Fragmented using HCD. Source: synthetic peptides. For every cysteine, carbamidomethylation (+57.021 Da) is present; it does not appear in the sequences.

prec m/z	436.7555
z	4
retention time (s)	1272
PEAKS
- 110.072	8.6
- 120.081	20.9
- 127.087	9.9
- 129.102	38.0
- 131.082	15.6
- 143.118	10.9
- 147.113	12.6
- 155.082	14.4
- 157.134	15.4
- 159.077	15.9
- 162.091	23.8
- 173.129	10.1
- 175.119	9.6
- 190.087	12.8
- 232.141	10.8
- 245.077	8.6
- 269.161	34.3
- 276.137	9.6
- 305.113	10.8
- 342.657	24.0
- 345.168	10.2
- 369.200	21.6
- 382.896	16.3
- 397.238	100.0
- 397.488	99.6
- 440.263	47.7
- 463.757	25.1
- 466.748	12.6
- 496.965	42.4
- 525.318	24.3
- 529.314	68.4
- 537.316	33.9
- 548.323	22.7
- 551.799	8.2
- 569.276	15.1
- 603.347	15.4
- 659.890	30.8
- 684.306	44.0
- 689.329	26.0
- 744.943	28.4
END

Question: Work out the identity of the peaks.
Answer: 127.087 (internal GP-CO) | 131.082 (a2) | 155.082 (internal GP) | 159.077 (b2) | 175.119 (y1) | 269.161 (y5 2+) | 397.238 (y7 2+) | 440.263 (y4) | 496.965 (y13 3+) | 529.314 (y14 3+) | 537.316 (y5) | 548.323 (y15 3+) | 603.347 (y10 2+) | 659.890 (y11 2+) | 744.943 (y13 2+)

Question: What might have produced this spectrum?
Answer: TGPGILQQRQKPPAPR
P(correct): 99%

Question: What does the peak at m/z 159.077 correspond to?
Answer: m/z 159.077 is b2: the first 2 residues (TG), charge 1+.